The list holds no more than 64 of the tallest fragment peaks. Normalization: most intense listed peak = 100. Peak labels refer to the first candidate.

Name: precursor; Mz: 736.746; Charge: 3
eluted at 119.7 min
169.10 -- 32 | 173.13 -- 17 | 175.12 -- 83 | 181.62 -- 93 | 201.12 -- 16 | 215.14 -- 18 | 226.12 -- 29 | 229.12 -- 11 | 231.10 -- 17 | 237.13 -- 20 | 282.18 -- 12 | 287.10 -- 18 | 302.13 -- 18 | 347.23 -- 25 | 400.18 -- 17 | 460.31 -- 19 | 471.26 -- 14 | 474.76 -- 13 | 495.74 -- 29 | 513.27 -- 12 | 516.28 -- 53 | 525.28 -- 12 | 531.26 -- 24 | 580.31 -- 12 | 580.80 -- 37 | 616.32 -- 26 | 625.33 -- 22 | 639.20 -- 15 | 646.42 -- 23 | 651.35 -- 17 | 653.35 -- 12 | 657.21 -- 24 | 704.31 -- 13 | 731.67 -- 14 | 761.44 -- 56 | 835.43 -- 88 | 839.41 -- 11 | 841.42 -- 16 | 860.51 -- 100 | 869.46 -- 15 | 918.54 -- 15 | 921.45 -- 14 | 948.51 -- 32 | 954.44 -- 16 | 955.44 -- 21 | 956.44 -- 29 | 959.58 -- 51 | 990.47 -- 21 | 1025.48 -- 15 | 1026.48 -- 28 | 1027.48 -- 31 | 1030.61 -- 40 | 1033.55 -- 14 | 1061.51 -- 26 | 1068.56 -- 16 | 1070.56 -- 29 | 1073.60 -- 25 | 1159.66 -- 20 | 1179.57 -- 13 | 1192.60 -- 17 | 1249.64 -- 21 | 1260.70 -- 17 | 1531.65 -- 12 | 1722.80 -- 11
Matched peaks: 347.23 = y3 +SIK | 460.31 = y4 +L | 646.42 = y6 +SV | 761.44 = y7 +D | 860.51 = y8 +V | 959.58 = y9 +V | 1030.61 = y10 +A | 1159.66 = y11 +E | 1260.70 = y12 +T | 237.13 = b2 +VH | 835.43 = b8 | 948.51 = b9 +L | 474.76 = b9++ | 525.28 = b10++ +T | 1249.64 = b12 +EA | 625.33 = b12++ | 516.28 = b10-H2O++ | 580.80 = b11-H2O++ | 616.32 = b12-H2O++ | 173.13 = internal LS-CO | 201.12 = internal LS | 215.14 = internal LT | 231.10 = internal TE | 302.13 = internal TEA
Match: VHAELADVLTEAVVDSVLSIK
Probability correct: 0.99
Modified residues: none
Calculated monoisotopic mass: 2207.2049 Da
Share of listed intensity explained: 47%
Cleavages seen: 11 of 20
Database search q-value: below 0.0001
Precursor neutral mass: 2207.216 Da
Looks chimeric with: LPQLVDMAAQIADGMAYIER [z=3] - 175.12 = y1 | 580.31 = y4 | 651.35 = y5 | 839.41 = y7 | 954.44 = y8

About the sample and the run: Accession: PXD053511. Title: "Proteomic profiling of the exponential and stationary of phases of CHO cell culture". Species: Cricetulus griseus. Conditions of this sample: strain: CHO-K1GS (non-antibody producing); material: cell pellet; medium: CD FortiCHO with 4 mM L-glutamine; treatment: cycloheximide before harvest; dose: 100 µg/ml for 5 min; time: 96 h (exponential phase). Cleaved with trypsin. Instrument: Orbitrap Eclipse (fragmentation by HCD).